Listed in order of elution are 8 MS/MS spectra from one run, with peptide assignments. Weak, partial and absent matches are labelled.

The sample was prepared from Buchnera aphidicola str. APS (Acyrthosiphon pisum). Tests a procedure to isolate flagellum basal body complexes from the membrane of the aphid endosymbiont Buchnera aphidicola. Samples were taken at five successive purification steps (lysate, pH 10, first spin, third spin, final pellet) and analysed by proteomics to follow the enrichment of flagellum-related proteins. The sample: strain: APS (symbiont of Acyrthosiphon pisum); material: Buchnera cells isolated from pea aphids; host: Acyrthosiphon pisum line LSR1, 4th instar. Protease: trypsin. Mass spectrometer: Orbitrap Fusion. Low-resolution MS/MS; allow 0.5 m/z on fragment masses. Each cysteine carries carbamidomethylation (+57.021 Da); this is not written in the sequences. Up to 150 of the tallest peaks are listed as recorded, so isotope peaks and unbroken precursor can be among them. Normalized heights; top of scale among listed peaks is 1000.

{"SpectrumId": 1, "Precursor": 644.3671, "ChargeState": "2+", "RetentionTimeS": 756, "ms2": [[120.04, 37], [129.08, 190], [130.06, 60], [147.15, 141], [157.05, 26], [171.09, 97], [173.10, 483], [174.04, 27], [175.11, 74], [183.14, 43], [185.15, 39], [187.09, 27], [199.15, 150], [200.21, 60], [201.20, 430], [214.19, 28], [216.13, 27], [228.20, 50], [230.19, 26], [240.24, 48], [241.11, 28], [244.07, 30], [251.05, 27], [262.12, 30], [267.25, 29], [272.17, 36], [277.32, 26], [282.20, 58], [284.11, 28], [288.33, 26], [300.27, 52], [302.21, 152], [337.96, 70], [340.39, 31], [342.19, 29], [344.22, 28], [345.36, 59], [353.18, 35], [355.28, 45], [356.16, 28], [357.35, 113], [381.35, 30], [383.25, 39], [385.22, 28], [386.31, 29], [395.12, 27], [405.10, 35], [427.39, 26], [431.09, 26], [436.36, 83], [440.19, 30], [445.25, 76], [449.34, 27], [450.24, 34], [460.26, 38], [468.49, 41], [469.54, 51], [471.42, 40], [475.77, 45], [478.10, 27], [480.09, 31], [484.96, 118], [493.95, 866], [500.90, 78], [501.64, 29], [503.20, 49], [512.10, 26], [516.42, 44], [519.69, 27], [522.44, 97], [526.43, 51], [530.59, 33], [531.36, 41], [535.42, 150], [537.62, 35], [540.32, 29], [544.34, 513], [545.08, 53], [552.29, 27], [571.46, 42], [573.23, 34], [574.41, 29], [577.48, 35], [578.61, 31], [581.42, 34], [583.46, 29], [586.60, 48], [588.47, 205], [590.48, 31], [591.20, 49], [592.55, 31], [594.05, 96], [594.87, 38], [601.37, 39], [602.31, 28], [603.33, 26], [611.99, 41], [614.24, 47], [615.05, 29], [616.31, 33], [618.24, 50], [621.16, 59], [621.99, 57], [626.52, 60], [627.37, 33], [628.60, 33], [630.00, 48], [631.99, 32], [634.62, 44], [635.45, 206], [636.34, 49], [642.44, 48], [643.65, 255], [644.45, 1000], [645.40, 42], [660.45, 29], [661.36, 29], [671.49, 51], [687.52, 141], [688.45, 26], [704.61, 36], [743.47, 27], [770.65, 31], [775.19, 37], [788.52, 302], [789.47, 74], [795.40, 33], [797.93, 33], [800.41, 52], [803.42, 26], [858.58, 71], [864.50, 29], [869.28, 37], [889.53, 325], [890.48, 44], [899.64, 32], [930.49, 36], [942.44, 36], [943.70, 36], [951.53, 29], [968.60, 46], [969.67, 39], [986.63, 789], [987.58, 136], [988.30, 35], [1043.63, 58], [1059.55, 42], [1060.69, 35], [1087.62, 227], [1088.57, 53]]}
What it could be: no reliable match

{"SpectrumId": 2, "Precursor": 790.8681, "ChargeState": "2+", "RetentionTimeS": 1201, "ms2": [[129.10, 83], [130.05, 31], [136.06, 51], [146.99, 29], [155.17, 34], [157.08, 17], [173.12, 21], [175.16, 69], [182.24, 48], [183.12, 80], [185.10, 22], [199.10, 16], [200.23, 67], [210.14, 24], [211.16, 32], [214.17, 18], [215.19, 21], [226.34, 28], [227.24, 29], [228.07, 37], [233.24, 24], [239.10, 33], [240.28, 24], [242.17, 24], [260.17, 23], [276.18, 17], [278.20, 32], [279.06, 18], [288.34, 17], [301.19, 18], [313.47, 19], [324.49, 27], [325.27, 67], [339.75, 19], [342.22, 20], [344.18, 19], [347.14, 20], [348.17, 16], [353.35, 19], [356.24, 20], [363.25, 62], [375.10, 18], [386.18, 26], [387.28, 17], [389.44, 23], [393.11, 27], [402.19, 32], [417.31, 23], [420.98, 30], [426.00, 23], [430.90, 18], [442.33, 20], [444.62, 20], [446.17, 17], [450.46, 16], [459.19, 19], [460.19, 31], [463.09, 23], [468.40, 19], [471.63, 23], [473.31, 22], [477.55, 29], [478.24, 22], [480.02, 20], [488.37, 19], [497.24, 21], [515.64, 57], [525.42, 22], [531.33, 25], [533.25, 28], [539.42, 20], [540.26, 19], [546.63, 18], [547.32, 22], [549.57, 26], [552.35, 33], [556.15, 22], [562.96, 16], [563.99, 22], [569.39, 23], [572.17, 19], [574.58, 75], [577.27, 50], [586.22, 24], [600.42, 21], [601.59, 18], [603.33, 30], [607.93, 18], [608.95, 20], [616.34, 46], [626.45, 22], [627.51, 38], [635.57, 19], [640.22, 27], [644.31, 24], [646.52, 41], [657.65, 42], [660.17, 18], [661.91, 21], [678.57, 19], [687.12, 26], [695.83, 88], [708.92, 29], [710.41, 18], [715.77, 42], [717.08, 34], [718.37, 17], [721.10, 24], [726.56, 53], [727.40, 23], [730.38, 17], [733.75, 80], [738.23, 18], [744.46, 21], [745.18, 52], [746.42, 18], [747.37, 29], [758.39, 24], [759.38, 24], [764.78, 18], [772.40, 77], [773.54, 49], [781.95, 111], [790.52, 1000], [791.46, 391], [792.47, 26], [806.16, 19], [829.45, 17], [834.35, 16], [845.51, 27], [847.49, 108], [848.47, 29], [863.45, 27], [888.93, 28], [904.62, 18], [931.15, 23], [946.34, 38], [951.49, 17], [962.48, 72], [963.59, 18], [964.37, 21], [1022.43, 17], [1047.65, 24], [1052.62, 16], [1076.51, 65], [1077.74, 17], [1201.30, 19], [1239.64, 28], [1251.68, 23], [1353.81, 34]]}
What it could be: none found

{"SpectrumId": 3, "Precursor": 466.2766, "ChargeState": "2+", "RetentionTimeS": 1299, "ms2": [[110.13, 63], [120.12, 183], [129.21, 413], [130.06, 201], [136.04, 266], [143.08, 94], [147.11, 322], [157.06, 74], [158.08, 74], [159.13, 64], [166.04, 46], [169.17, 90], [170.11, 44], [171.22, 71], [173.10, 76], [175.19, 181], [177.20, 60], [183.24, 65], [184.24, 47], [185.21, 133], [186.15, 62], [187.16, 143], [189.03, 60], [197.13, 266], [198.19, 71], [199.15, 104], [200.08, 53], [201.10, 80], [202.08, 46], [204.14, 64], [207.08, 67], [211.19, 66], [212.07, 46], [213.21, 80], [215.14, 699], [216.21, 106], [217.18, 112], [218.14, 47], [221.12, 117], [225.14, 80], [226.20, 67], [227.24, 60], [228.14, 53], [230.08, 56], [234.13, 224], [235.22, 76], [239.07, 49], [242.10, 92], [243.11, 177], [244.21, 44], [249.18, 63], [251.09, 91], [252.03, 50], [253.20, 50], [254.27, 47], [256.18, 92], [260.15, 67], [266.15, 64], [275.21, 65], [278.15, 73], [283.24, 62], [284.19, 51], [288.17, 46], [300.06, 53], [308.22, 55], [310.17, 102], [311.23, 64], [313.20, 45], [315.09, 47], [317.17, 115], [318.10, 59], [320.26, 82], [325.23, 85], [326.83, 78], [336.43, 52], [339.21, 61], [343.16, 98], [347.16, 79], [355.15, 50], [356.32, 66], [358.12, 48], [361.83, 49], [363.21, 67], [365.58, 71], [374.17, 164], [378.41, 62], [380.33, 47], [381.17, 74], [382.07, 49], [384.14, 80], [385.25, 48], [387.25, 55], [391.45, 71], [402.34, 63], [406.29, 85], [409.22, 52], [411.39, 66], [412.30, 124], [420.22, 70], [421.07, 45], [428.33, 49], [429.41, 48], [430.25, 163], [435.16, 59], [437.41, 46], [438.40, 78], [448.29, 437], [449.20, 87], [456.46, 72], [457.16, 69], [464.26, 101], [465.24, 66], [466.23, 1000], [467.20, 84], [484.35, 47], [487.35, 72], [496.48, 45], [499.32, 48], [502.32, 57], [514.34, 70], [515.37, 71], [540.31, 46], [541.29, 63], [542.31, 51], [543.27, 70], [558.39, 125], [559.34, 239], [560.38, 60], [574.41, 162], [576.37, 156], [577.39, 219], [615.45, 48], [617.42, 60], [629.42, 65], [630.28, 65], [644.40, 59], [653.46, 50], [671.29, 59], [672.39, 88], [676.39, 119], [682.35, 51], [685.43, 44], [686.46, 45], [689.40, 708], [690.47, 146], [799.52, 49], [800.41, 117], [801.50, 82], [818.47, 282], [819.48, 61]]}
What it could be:
- EIIQTLSK [60%]
- IEIQTLSK [35%]
Labelled peaks (first sequence): y1 at 147.11 | a2 at 215.14 | b2-H2O at 225.14 | y2 at 234.13 | b2 at 243.11 | y3 at 347.16 | y4 at 448.29 | y4 isotope at 449.20 | b4 at 484.35 | y5-NH3 at 559.34 | y5-NH3 isotope at 560.38 | y5 at 576.37 | y6 at 689.40 | y6 isotope at 690.47

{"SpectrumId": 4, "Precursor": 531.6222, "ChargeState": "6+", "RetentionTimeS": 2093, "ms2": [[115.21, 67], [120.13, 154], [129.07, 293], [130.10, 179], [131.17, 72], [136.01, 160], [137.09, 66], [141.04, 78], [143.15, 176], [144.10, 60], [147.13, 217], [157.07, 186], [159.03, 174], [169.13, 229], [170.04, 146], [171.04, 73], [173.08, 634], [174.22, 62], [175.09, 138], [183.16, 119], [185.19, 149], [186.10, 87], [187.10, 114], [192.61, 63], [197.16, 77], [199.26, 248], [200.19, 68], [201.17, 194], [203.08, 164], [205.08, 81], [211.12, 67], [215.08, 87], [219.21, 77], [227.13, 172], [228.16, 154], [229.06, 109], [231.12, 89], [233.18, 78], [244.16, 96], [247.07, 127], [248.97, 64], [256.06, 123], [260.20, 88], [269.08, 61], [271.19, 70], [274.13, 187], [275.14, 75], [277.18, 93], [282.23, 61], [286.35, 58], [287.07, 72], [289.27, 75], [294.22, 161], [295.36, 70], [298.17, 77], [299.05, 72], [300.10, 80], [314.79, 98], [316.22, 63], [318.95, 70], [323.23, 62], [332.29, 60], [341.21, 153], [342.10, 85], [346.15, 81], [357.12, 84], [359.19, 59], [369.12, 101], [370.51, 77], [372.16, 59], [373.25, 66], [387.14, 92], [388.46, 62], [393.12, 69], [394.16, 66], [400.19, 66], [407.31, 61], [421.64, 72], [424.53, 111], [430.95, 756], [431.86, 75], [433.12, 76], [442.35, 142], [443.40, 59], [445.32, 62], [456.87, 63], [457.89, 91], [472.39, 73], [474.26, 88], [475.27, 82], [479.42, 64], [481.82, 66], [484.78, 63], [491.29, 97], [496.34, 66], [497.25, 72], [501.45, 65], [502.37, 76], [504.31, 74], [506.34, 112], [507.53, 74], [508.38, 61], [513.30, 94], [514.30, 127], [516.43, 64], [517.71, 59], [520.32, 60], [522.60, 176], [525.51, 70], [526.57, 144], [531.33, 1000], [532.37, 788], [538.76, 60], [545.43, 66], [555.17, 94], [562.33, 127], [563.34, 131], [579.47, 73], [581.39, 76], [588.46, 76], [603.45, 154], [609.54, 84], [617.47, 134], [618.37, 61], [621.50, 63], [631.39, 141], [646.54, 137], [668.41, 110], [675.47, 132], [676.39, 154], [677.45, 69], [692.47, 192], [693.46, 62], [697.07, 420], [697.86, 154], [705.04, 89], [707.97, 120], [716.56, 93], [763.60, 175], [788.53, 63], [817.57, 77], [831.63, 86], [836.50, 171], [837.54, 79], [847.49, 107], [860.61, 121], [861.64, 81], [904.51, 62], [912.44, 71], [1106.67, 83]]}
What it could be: no confident match

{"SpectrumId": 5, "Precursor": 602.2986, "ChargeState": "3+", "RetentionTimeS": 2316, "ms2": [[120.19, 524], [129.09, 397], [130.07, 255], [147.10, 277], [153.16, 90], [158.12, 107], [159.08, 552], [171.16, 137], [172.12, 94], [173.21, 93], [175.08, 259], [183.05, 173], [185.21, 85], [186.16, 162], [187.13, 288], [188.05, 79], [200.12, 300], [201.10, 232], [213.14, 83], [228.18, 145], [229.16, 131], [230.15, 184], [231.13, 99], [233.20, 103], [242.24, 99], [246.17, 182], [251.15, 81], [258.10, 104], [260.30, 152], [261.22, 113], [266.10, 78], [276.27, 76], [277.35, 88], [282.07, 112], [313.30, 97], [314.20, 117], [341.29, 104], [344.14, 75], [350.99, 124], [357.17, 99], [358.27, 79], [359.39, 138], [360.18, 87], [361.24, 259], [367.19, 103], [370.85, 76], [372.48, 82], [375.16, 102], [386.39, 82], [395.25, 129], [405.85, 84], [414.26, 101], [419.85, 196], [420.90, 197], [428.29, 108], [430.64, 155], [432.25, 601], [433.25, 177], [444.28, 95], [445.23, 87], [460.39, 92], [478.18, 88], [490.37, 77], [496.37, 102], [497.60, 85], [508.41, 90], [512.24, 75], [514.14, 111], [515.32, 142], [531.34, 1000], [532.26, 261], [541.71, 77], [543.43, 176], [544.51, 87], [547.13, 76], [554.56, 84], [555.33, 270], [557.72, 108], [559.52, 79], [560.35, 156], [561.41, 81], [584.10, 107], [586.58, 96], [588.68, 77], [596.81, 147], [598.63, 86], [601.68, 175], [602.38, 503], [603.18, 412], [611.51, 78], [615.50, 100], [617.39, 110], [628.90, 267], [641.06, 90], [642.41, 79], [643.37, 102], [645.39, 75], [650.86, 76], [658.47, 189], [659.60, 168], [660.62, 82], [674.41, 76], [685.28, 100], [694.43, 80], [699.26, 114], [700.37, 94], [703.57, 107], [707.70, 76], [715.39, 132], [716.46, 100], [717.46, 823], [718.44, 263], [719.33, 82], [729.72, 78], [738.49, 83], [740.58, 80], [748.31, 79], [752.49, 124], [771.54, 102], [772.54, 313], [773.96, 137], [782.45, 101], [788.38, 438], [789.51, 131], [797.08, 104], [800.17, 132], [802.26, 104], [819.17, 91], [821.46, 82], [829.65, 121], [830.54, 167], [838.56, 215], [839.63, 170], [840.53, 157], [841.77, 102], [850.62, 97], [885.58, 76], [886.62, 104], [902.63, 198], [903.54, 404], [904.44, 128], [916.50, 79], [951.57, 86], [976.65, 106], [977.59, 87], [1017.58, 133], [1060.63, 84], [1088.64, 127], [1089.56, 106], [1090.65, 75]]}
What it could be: none found

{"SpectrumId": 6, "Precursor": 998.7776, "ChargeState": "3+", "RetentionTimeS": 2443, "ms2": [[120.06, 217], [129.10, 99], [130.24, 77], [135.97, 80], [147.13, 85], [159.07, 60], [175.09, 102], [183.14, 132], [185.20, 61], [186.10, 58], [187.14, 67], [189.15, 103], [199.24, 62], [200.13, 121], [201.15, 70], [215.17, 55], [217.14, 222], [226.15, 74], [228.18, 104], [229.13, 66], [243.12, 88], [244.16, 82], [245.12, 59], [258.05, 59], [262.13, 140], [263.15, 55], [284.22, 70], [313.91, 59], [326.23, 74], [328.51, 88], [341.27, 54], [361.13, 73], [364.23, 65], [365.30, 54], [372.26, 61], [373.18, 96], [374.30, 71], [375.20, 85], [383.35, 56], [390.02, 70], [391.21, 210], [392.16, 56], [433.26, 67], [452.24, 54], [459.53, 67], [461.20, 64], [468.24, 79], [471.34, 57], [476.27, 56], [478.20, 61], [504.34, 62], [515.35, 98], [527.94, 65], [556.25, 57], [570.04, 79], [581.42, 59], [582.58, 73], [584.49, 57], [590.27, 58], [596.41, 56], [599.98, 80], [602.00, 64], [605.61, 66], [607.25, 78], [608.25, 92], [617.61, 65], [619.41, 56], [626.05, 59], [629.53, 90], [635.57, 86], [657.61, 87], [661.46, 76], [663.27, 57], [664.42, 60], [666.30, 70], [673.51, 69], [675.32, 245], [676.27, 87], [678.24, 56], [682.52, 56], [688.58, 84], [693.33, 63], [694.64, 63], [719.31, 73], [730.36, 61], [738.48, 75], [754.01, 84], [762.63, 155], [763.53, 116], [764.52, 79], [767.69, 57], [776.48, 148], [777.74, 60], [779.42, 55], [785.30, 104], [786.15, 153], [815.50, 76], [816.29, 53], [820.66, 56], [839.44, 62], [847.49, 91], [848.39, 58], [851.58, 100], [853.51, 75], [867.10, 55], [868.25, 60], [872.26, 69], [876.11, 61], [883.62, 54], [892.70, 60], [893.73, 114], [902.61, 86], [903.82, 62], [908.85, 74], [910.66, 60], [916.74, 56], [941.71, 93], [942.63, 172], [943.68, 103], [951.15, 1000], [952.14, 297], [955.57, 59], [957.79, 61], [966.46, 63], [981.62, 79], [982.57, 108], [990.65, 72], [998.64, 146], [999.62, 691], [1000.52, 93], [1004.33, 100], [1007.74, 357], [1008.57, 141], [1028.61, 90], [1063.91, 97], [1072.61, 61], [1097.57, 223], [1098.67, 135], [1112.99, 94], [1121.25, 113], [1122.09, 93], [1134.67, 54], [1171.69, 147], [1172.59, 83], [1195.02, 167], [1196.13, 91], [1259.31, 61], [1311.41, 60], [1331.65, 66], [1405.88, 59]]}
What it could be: none found

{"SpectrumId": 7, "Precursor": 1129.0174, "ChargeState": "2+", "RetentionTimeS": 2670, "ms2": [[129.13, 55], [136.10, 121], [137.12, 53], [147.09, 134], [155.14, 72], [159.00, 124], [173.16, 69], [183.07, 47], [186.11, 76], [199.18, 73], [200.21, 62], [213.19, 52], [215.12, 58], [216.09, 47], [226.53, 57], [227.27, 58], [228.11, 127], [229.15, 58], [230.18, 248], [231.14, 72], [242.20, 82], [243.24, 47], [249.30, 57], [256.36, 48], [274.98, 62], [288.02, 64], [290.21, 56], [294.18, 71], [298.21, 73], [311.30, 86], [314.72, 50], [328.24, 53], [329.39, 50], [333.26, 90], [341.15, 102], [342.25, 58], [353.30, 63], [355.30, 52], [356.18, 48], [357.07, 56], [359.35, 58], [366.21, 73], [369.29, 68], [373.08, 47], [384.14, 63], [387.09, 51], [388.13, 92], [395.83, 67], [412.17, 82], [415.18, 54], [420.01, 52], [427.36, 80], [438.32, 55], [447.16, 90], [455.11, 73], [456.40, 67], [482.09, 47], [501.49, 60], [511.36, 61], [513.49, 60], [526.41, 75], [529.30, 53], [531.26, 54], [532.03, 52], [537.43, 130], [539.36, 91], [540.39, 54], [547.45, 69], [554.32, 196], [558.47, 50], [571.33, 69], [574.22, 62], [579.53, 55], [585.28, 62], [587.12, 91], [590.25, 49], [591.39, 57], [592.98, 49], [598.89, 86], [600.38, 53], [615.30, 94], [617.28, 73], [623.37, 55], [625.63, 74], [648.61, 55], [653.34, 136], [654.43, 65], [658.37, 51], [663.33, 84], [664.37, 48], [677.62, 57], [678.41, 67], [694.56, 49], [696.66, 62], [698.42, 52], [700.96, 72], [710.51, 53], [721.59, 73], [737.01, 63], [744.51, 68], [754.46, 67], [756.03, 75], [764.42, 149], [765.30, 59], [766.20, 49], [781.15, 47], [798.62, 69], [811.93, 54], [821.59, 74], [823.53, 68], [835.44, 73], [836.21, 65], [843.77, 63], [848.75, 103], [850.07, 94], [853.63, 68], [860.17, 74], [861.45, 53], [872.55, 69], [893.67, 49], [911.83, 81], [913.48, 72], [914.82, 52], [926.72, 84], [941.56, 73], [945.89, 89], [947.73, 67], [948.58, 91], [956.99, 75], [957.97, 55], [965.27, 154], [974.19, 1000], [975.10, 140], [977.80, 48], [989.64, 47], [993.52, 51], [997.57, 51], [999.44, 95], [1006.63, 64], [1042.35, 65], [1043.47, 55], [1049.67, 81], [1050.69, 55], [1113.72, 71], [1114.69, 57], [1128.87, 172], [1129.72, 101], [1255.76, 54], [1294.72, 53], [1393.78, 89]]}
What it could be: not identified

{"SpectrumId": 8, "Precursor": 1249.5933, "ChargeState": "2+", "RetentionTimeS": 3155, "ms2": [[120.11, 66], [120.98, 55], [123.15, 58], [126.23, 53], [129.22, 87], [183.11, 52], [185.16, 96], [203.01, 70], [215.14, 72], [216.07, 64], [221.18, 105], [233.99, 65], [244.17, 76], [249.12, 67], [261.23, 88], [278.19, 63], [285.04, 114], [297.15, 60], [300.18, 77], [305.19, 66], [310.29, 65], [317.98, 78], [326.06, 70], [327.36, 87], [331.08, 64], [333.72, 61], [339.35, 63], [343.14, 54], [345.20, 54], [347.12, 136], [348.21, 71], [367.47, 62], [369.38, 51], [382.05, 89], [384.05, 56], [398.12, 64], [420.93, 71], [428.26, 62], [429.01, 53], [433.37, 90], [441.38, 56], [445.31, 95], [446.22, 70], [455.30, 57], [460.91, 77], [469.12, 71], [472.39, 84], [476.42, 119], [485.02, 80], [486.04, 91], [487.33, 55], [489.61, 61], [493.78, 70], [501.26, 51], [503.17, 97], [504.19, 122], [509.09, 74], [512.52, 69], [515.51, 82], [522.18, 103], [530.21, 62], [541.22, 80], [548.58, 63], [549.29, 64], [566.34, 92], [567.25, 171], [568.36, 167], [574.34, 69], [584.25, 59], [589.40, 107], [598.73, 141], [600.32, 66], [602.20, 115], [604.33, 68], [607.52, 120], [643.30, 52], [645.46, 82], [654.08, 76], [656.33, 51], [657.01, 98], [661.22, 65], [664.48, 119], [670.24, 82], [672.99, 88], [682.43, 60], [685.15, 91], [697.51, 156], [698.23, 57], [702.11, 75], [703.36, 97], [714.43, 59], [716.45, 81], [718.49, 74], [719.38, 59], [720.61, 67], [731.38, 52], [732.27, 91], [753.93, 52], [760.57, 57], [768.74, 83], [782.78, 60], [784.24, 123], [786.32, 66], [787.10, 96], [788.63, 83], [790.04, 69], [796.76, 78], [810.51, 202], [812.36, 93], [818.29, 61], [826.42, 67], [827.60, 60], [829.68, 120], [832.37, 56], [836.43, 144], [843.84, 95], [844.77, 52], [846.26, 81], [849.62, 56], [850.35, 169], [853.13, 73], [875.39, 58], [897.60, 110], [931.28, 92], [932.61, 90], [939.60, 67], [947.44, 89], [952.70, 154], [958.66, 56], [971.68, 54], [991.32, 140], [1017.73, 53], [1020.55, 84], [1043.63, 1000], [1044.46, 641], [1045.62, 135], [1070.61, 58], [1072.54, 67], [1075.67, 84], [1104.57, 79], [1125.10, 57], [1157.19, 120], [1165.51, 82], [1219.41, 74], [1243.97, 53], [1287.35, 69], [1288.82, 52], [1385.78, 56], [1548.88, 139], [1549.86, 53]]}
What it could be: unidentified